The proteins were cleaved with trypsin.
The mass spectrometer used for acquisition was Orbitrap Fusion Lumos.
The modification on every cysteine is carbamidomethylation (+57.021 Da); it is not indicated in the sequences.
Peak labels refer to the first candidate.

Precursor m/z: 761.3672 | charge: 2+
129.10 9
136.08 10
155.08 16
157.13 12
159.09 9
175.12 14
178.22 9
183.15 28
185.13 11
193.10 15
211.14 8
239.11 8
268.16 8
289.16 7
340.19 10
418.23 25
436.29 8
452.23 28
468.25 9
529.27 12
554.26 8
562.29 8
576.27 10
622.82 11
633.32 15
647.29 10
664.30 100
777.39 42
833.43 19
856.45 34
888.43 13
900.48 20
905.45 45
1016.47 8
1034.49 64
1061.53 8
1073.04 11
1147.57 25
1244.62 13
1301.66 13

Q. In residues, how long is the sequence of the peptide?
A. 13 residues in total.

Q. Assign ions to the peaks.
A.
  175.12 y1
  289.16 y2
  452.23 y3
  664.30 y5
  777.39 y6
  905.45 y7
  1034.49 y8
  1147.57 y9
  1244.62 y10
  622.82 y10(2+)
  1301.66 y11
  888.43 y7-NH3
  193.10 a2
  155.08 int. GP
  183.15 int. PI-CO
  211.14 int. PI
  268.16 int. GPI
  340.19 int. PIE
  468.25 int. PIEQ
  136.08 imm Y

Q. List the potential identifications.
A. GYGPIEQLPDYNR - 99%

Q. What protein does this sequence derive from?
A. Cytochrome b-c1 complex subunit 1, mitochondrial (UQCRC1, P31930), residues 458 to 470.

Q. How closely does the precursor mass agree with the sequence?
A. The expected m/z is 761.3703, making the error -4.0 ppm.

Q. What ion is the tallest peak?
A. You are looking at y5 at m/z 664.30, which corresponds to the last 5 residues (PDYNR), charge 1+.